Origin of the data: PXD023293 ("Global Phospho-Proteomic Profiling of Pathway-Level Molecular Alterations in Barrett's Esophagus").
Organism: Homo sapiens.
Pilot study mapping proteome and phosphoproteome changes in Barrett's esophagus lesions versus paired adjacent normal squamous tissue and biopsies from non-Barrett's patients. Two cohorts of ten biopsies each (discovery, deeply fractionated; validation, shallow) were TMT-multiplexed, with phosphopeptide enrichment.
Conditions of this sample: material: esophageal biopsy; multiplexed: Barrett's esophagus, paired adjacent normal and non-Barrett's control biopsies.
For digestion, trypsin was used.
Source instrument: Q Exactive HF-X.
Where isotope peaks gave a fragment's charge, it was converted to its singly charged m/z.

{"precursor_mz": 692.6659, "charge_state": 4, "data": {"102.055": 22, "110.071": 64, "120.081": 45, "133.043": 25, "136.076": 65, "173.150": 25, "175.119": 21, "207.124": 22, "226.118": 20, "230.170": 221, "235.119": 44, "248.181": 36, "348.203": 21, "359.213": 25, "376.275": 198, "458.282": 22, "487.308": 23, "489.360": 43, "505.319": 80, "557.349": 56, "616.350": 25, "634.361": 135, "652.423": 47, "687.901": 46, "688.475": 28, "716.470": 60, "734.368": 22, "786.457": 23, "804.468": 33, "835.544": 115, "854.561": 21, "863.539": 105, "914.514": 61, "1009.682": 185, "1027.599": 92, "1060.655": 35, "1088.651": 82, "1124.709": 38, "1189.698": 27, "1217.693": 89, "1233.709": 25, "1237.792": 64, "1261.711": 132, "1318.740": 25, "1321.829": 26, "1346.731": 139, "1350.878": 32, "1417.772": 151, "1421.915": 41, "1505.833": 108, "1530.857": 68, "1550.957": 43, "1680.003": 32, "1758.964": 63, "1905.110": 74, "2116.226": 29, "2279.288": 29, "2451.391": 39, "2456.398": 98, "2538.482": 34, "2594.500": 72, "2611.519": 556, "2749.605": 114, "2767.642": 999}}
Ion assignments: 376.275 = y1+, 489.360 = y2+, 652.423 = y3+, 1009.682 = y4+, 1124.709 = y5+, 1237.792 = y6+, 1350.878 = y7+, 1421.915 = y8+, 1550.957 = y9+, 1680.003 = y10+, 1905.110 = y12+, 359.213 = b1+, 716.470 = b2+, 863.539 = b3+, 1088.651 = b5+, 1217.693 = b6+, 1346.731 = b7+, 1417.772 = b8+, 1530.857 = b9+, 1758.964 = b11+, 2116.226 = b12+, 2279.288 = b13+, 688.475 = a2+, 835.544 = a3+, 1060.655 = a5+, 1189.698 = a6+, 1318.740 = a7+, 2767.642 = precursor+, 102.055 = imm(E), 120.081 = imm(F), 136.076 = imm(Y), 230.170 = cleaved tag
Candidate: [TMT6plex]-EK[TMT6plex]FPQEEAIIDK[TMT6plex]YIK[TMT6plex] [0.99]
Elemental formula: C118[13C]16H215N23[15N]4O34
Calculated mass: 2766.6343 Da
Error: +0.1 ppm
Share of listed intensity explained: 60%
Bonds covered: 13 of 14
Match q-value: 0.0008
Species: Homo sapiens
Observed mass: 2766.634 Da
Order taken from the database: P4-Q5